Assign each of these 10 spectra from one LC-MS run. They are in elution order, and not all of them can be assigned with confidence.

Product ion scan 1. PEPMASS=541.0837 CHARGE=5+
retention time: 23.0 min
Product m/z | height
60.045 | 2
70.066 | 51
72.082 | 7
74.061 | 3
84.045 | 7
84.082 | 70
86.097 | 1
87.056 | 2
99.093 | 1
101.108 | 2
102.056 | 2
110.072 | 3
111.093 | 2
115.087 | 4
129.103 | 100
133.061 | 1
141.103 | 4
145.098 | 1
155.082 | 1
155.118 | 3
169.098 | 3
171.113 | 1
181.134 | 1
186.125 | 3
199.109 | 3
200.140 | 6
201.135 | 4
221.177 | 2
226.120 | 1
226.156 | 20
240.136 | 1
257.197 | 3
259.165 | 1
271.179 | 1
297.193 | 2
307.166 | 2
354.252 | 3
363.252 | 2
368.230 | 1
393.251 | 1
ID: unknown
Precursor neutral mass: 2700.382 Da

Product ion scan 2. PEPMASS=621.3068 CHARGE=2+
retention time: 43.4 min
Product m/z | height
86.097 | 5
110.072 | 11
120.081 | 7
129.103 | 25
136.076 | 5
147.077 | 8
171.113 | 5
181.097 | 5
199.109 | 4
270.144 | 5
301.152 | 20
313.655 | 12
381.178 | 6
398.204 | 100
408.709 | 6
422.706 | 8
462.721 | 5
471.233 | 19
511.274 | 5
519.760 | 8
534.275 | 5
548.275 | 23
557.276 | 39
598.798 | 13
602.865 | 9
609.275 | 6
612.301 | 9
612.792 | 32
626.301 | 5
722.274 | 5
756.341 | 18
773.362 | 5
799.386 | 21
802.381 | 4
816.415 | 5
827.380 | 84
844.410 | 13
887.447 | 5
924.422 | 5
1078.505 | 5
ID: (-17.03)-QSRRDFAPPGQ
Posterior probability: 99%
Close rivals: none
Protein's organism: Homo sapiens | Precursor neutral mass: 1240.599 Da
Fragment ions: 120.081 Imm-F; 147.077 y1; 301.152 y3; 313.655 b5²⁺; 381.178 y4-NH3; 398.204 y4; 422.706 b7²⁺; 462.721 b8-NH3²⁺; 471.233 b8²⁺; 511.274 b4; 519.760 b9²⁺; 548.275 b10²⁺; 557.276 y10-NH3²⁺; 609.275 b5-NH3; 612.301 precursor-H2O²⁺; 612.792 precursor-NH3²⁺; 626.301 b5; 756.341 b6-NH3; 773.362 b6; 816.415 a7; 827.380 b7-NH3; 844.410 b7; 887.447 y8; 1078.505 b10-NH3

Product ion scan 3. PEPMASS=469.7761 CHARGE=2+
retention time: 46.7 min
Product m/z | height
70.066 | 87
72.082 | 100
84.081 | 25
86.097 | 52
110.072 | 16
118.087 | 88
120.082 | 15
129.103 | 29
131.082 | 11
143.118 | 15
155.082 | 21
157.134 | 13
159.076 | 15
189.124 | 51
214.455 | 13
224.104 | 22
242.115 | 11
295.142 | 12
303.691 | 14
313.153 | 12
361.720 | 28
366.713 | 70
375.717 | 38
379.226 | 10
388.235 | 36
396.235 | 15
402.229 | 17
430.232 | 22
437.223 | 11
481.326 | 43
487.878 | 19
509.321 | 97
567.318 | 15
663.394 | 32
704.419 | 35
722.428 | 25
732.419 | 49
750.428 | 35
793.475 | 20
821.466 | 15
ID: APRALPGSAV
Posterior probability: 95%
Close rivals: none
Protein's organism: Homo sapiens | Precursor neutral mass: 937.538 Da
Fragment ions: 70.066 Imm-P; 72.082 Imm-V; 86.097 Imm-L/I; 118.087 y1; 131.082 internal-SA-CO; 155.082 internal-PG; 159.076 internal-SA; 189.124 y2; 224.104 internal-PGS-H2O; 242.115 internal-PGS; 303.691 b6²⁺; 313.153 internal-PGSA; 366.713 b8-H2O²⁺; 375.717 b8²⁺; 396.235 b4; 402.229 b9-H2O²⁺; 430.232 y5; 481.326 a5; 509.321 b5; 663.394 b7; 722.428 a8; 732.419 b8-H2O; 750.428 b8; 793.475 a9; 821.466 b9

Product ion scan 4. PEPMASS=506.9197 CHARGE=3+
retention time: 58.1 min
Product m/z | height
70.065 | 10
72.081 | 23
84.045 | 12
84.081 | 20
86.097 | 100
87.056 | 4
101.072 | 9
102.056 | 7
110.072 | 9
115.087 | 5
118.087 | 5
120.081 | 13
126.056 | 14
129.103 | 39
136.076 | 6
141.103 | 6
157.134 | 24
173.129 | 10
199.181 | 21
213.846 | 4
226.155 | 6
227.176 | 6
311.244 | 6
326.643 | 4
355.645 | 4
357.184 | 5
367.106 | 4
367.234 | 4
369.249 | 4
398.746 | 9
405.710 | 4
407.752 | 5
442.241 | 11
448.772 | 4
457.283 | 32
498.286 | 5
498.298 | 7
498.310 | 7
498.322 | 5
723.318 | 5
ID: no peptide assigned
Precursor neutral mass: 1517.737 Da

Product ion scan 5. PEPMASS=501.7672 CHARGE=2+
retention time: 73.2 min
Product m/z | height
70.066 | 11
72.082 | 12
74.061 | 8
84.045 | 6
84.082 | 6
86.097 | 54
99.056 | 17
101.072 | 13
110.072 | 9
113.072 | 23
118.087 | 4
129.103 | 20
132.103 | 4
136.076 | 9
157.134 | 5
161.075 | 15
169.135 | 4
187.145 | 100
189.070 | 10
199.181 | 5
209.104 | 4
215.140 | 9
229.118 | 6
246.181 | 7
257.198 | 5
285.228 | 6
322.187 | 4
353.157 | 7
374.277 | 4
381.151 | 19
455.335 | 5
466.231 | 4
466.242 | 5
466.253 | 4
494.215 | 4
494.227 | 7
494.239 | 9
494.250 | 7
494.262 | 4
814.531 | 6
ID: unassigned
Precursor neutral mass: 1001.520 Da

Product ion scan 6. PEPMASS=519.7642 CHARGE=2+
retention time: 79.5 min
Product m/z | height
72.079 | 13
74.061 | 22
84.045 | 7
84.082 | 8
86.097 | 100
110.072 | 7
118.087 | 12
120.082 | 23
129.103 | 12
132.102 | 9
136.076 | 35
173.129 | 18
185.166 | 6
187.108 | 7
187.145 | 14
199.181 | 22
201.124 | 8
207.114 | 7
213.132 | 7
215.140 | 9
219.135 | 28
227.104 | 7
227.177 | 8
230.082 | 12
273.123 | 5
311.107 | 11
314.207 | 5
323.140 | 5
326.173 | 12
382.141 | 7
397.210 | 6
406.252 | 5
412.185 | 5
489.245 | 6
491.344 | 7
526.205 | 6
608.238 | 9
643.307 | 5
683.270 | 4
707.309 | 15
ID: YM(+15.99)APEVLTV
Posterior probability: 95%
Close rivals: none
Protein's organism: Homo sapiens | Precursor neutral mass: 1037.514 Da
Fragment ions: 72.079 Imm-V; 74.061 Imm-T; 84.045 Imm-E-H2O; 86.097 Imm-L/I; 118.087 y1; 136.076 Imm-Y; 187.145 internal-LT-CO; 201.124 y2-H2O; 215.140 internal-LT; 219.135 y2; 227.104 internal-PE; 311.107 b2; 314.207 y3-H2O; 326.173 internal-PEV; 382.141 b3; 397.210 internal-APEV; 608.238 b5; 643.307 b6-CH4SO; 707.309 b6

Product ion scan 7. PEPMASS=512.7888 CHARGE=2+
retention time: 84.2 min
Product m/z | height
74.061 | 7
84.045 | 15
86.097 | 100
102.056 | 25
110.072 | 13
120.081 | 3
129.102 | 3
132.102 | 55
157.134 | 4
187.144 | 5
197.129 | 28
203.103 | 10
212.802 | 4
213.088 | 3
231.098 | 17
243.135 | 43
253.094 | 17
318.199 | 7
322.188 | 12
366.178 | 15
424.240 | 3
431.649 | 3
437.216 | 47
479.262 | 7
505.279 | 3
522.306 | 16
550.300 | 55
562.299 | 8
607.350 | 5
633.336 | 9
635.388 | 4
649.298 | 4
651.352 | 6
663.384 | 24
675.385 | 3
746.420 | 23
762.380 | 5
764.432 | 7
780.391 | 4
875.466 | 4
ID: ALHDILTEI
Posterior probability: 98%
Close rivals: none
Protein's organism: Homo sapiens | Precursor neutral mass: 1023.563 Da
Fragment ions: 74.061 Imm-T; 84.045 Imm-E-H2O; 86.097 Imm-L/I; 102.056 Imm-E; 110.072 Imm-H; 132.102 y1; 157.134 a2; 203.103 internal-TE-CO; 213.088 internal-TE-H2O; 231.098 internal-TE; 243.135 y2-H2O; 253.094 internal-HD; 322.188 b3; 366.178 internal-LHD; 437.216 b4; 479.262 internal-LHDI; 522.306 a5; 550.300 b5; 635.388 a6; 663.384 b6; 746.420 b7-H2O; 764.432 b7; 875.466 b8-H2O

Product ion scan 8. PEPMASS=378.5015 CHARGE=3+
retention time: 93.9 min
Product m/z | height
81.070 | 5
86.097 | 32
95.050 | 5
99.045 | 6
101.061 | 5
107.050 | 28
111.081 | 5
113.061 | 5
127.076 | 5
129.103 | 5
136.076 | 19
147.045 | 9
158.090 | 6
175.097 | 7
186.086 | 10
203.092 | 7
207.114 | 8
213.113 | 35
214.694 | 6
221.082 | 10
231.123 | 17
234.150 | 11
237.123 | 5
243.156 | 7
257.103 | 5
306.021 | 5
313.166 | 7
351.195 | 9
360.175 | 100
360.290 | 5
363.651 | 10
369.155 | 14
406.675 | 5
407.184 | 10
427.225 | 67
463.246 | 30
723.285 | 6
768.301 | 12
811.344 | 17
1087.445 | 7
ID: unassigned
Precursor neutral mass: 1132.483 Da

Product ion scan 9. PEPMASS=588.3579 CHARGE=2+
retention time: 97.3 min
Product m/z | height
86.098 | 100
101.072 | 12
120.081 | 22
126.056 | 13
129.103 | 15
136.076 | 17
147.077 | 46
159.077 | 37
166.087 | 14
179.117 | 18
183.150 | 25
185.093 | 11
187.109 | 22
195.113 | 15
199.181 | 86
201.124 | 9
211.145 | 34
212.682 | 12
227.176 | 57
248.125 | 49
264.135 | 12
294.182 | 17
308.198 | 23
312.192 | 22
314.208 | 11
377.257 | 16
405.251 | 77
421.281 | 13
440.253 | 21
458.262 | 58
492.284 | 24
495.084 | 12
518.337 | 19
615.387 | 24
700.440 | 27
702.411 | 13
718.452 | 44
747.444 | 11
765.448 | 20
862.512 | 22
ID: LLSPPPLPLTGA
Posterior probability: 95%
Close rivals: none
Protein's organism: Homo sapiens | Precursor neutral mass: 1174.701 Da
Fragment ions: 86.098 Imm-L/I; 147.077 y2; 159.077 internal-TG; 183.150 internal-PL-CO; 185.093 internal-SP; 195.113 internal-PP; 199.181 a2; 201.124 internal-LS; 211.145 internal-PL; 227.176 b2; 248.125 y3; 294.182 internal-PLT-H2O; 308.198 internal-PPL; 312.192 internal-PLT; 314.208 b3; 405.251 internal-PPPL; 421.281 internal-PLPL; 440.253 y5-H2O; 458.262 y5; 518.337 internal-PPLPL; 615.387 internal-PPPLPL; 700.440 b7-H2O; 718.452 b7; 747.444 y8-H2O; 765.448 y8; 862.512 y9

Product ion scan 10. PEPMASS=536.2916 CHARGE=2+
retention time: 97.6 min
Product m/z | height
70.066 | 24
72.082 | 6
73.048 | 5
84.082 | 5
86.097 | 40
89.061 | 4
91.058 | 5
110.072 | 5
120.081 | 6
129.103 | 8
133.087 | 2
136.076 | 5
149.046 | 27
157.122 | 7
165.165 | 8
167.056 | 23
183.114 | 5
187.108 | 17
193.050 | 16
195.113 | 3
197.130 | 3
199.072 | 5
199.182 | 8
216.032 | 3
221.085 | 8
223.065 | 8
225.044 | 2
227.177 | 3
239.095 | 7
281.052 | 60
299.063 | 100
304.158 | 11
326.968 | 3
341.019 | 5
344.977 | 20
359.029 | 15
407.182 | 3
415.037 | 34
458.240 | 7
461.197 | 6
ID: unidentified
Precursor neutral mass: 1070.569 Da

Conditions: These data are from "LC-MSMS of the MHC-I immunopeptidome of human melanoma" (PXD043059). organism=Homo sapiens. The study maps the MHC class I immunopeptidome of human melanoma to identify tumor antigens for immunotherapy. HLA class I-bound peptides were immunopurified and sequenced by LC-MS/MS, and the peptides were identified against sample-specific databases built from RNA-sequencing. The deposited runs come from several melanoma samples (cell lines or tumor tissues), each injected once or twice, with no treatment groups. Recorded for this sample: extract: MHC class I immunoprecipitated peptides. A protease was not used on the sample before the peptides were measured. MS used: orbitrap.